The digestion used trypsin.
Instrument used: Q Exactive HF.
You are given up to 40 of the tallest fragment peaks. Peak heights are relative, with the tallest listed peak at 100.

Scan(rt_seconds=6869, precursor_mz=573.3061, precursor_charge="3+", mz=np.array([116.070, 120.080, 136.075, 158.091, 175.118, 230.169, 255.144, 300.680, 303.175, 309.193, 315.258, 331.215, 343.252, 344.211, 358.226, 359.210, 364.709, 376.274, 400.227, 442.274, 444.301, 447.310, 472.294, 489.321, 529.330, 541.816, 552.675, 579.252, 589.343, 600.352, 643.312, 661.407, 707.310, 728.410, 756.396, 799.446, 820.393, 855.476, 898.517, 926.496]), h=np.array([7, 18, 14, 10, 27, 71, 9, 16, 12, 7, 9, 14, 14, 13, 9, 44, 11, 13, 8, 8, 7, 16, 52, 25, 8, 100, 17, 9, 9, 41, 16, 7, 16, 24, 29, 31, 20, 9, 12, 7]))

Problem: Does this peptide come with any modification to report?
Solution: Yes: a TMT 6/10/11-plex tag on the N-terminus and oxidation on M9.

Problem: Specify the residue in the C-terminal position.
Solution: Arginine, symbol R.

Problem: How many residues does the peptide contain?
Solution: Peptide length = 12 residues.

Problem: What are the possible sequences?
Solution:
1. [+229.1629]-ELQQAVLQM[+15.9949]EQR	confident, 99%

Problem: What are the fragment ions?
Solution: y1 = 175.118 | y2 = 303.175 | y4 = 579.252 | y5 = 707.310 | y6 = 820.393 | b1 = 359.210 | b2 = 472.294 | b3 = 600.352 | b4 = 728.410 | b5 = 799.446 | b6 = 898.517 | y1-NH3 = 158.091 | y5-CH4SO = 643.312 | y6-CH4SO = 756.396 | y8-CH4SO = 926.496 | a1 = 331.215 | a2 = 444.301 | intact tag = 230.169

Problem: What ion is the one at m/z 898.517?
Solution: m/z 898.517, ion b6, the first 6 residues (ELQQAV), charge 1+.